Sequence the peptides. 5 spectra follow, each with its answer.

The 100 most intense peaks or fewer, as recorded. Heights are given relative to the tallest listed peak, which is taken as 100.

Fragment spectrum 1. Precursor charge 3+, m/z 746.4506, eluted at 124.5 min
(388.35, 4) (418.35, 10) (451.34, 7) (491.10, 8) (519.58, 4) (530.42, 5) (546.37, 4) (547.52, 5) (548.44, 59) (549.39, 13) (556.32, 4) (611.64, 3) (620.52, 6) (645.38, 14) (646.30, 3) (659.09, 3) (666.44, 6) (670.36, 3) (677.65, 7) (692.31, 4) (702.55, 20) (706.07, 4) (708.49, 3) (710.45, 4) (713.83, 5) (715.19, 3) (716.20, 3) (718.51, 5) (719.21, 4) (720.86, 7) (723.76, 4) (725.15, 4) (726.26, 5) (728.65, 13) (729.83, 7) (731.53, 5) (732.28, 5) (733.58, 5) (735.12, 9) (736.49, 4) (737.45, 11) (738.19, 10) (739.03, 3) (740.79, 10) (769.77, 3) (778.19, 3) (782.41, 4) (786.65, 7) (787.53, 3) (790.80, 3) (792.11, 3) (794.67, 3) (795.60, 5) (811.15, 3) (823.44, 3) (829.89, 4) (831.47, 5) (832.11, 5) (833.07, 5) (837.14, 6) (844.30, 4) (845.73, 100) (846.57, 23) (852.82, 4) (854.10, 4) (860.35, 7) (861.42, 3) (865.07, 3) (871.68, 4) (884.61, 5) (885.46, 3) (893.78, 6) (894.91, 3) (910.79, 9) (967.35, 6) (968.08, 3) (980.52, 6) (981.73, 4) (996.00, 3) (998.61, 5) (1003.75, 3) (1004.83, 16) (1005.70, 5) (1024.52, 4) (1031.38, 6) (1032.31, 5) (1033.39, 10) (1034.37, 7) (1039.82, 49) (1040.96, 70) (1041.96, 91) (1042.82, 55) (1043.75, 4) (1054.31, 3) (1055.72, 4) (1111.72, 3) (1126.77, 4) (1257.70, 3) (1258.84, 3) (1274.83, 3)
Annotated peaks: 418.35: b_1+, 451.34: y_1+, 491.10: y_3++ or b_6-H2O++, 548.44: y_2+, 549.39: y_2+ iso1, 666.44: b_3+, 737.45: b_4+, 740.79: parent-H2O+++, 845.73: b_9++, 884.61: b_5+, 885.46: b_5+ iso1, 910.79: y_10++, 998.61: b_6+, 1111.72: y_4+, 1126.77: b_7+, 1257.70: b_8+, 1258.84: b_8+ iso1
Suggested sequence: [TMTpro]-LTFAFNQMK[TMTpro]PK[TMTpro]
Conf.: very high
Molecular formula: C86[13C]21H172N18[15N]6O24S | Backbone bonds with an ion: 9 of 10 | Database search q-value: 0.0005

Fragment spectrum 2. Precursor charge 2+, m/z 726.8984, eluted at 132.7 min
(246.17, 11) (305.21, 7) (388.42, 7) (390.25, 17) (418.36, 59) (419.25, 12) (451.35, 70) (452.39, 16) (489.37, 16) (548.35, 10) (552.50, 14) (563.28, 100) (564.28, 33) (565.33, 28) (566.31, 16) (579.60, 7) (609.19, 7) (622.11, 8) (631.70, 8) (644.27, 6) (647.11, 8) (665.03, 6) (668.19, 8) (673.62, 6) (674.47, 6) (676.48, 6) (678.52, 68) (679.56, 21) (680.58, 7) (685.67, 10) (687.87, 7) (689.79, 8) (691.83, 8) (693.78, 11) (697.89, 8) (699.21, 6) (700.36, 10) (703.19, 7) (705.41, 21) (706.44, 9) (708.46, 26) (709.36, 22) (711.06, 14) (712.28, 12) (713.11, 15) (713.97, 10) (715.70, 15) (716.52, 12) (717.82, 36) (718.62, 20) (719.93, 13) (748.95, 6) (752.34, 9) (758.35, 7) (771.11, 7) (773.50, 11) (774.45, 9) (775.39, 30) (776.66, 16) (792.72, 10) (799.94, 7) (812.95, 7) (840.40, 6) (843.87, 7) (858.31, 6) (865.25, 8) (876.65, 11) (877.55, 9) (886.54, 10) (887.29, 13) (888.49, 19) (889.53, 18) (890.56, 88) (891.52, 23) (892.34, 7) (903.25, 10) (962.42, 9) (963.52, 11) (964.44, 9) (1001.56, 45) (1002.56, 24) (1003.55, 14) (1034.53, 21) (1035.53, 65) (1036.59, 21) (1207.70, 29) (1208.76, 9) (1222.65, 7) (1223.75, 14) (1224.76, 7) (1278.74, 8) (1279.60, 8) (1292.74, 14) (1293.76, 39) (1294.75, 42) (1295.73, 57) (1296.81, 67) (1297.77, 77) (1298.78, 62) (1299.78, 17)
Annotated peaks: 246.17: y_2+, 388.42: y_7++, 390.25: a_1+, 418.36: b_1+, 419.25: b_1+ iso1, 563.28: y_5+, 564.28: y_5+ iso1, 678.52: b_3+, 679.56: b_3+ iso1, 717.82: parent-H2O++, 758.35: y_7-NH3+, 775.39: y_7+, 888.49: y_8+, 890.56: b_5+, 891.52: b_5+ iso1, 1035.53: y_9+, 1036.59: y_9+ iso1, 1207.70: b_8+, 1208.76: b_8+ iso1, 1278.74: b_9+, 1279.60: b_9+ iso1
Suggested sequence: [TMTpro]-LFLPDGMEAR
Conf.: very high
Molecular formula: C59[13C]7H106N14[15N]2O18S | Backbone bonds with an ion: 6 of 9 | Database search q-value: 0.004

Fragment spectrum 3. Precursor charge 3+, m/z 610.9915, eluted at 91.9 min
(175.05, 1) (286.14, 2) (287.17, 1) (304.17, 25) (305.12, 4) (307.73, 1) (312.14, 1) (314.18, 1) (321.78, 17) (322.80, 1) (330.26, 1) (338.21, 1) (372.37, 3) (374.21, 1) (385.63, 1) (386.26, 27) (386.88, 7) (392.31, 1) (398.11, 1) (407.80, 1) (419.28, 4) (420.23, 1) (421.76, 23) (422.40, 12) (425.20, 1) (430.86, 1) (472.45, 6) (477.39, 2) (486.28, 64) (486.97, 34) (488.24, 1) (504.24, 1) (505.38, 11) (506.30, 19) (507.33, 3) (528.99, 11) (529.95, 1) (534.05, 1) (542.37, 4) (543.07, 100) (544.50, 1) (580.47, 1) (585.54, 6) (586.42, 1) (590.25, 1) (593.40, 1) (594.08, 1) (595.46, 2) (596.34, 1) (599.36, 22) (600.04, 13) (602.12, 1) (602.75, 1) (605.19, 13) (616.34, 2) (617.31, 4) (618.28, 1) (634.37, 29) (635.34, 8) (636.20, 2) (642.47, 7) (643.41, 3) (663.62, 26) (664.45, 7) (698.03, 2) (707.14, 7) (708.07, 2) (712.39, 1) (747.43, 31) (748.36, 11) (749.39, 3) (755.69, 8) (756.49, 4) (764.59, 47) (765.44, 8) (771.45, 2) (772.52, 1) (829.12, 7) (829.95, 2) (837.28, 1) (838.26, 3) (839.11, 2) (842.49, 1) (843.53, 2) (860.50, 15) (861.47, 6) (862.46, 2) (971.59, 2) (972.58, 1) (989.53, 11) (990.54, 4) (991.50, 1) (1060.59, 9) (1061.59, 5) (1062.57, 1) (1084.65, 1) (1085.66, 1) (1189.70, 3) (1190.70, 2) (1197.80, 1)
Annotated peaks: 304.17: y_2+, 321.78: b_3++, 386.26: b_4++, 419.28: y_3+, 420.23: y_3+ iso1, 421.76: b_5++ or y_7-H2O++, 486.28: b_6++, 505.38: b_2+, 506.30: y_4+, 507.33: y_4+ iso1, 543.07: b_7++, 595.46: y_10++, 599.36: b_8++, 605.19: parent-H2O+++, 616.34: y_5-H2O+, 617.31: y_5-NH3+, 618.28: y_5-NH3+ iso1, 634.37: y_5+, 635.34: y_5+ iso1, 642.47: b_3+, 643.41: b_3+ iso1, 663.62: b_9++, 698.03: b_10-H2O++, 707.14: b_10++, 747.43: y_6+, 748.36: y_6+ iso1, 764.59: b_11++, 829.12: b_12++, 860.50: y_7+, 861.47: y_7+ iso1, 971.59: b_6+, 972.58: b_6+ iso1, 989.53: y_8+, 990.54: y_8+ iso1, 1060.59: y_9+, 1061.59: y_9+ iso1, 1189.70: y_10+, 1190.70: y_10+ iso1
Suggested sequence: [TMTpro]-SLHEAELLQSDER
Conf.: very high
Molecular formula: C71[13C]7H128N20[15N]2O28 | Backbone bonds with an ion: 11 of 12 | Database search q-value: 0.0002

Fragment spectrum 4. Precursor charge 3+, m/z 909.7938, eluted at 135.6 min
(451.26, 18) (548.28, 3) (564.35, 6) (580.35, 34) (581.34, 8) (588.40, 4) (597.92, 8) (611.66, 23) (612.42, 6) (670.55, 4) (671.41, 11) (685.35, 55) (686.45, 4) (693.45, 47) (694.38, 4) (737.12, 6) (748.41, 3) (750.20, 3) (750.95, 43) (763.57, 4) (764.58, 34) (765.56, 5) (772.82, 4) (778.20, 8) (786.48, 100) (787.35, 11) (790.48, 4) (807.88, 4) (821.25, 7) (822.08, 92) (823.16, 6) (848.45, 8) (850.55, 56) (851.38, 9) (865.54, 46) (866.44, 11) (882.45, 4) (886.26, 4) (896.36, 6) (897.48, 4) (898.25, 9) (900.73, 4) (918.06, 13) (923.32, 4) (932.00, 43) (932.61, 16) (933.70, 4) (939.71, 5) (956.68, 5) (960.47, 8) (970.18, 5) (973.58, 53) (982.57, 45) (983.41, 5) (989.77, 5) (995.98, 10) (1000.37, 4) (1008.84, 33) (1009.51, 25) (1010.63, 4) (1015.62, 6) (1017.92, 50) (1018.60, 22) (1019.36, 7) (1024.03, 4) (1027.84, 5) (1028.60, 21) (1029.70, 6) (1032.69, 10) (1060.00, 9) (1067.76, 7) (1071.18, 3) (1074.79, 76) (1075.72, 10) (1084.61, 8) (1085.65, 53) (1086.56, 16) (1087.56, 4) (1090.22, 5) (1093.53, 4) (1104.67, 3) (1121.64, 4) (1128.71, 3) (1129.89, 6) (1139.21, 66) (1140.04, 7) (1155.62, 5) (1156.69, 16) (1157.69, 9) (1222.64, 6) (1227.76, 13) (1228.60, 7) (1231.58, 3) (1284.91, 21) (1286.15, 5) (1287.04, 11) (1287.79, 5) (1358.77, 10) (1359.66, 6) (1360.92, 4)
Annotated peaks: 451.26: y_1+, 564.35: b_2+, 580.35: y_2+, 581.34: y_2+ iso1, 611.66: b_7++, 685.35: b_8++, 693.45: y_3+, 694.38: y_3+ iso1, 750.95: b_9++, 764.58: y_4+, 765.56: y_4+ iso1, 786.48: b_10++, 822.08: y_12++ or b_11++, 850.55: b_12++, 865.54: y_5+, 866.44: y_5+ iso1, 932.00: b_13++, 973.58: b_14-H2O++, 982.57: b_14++, 1017.92: b_15++, 1018.60: y_15++, 1028.60: y_6+, 1029.70: y_6+ iso1, 1074.79: b_16++, 1085.65: y_7+, 1086.56: y_7+ iso1, 1139.21: b_17++, 1156.69: y_8+, 1157.69: y_8+ iso1, 1222.64: b_7+, 1227.76: y_9+, 1228.60: y_9+ iso1, 1358.77: y_10+, 1359.66: y_10+ iso1
Suggested sequence: [TMTpro]-MQQYTEHFMAAGYTAIEK[TMTpro]
Conf.: very high
Molecular formula: C110[13C]14H189N25[15N]4O35S2 | Backbone bonds with an ion: 13 of 17 | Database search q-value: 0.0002

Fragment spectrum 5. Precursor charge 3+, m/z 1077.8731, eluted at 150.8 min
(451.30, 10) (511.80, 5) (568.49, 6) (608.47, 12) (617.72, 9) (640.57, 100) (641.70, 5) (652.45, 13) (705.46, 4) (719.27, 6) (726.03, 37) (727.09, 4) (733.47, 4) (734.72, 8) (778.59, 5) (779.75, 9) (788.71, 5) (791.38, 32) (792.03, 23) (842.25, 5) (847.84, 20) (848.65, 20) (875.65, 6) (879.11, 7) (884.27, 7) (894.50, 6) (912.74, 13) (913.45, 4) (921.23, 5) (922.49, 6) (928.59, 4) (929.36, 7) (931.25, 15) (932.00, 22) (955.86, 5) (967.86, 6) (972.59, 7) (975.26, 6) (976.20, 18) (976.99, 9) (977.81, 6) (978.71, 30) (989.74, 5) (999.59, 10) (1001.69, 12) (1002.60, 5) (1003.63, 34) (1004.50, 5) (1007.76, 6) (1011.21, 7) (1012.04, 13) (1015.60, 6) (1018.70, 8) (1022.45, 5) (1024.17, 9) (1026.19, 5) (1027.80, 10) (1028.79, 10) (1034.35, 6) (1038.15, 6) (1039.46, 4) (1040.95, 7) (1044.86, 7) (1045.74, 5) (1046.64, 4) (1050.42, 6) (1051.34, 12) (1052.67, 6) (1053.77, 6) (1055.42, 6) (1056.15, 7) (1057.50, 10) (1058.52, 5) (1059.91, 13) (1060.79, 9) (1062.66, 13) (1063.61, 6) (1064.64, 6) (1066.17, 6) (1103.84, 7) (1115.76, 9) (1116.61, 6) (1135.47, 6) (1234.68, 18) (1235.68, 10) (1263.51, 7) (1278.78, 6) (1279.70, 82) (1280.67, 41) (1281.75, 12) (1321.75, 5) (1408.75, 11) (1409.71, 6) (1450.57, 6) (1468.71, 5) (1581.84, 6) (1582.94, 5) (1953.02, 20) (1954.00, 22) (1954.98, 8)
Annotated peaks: 451.30: y_1+, 640.57: y_8++, 778.59: b_4+, 791.38: b_11++, 847.84: b_12++, 912.74: b_13++, 999.59: y_14++, 1022.45: b_6+, 1135.47: b_7+, 1234.68: b_8+, 1235.68: b_8+ iso1, 1279.70: y_8+, 1280.67: y_8+ iso1, 1321.75: b_9+, 1408.75: y_9+, 1409.71: y_9+ iso1, 1468.71: b_10+, 1581.84: b_11+, 1582.94: b_11+ iso1, 1953.02: b_14+, 1954.00: b_14+ iso1
Suggested sequence: [TMTpro]-AEC[Carbamidomethyl]LEDLVSFIIEEPPQDM[Oxidation]DEK[TMTpro]
Conf.: very high
Molecular formula: C128[13C]14H225N27[15N]4O49S2 | Backbone bonds with an ion: 11 of 21 | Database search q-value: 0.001

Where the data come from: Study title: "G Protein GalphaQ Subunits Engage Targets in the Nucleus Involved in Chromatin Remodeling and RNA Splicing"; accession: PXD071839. Source species: Homo sapiens. Experimental condition: strain: HEK293A; material: cells; extract: streptavidin pulldown of biotinylated proteins; multiplexed conditions: Galphaq(Q209L)-TurboID, Galphaq(wild type)-TurboID, TurboID-CaaX control. enzyme=trypsin. Measured on Orbitrap Fusion (CID). Expect fragment mass errors of up to 0.5 m/z.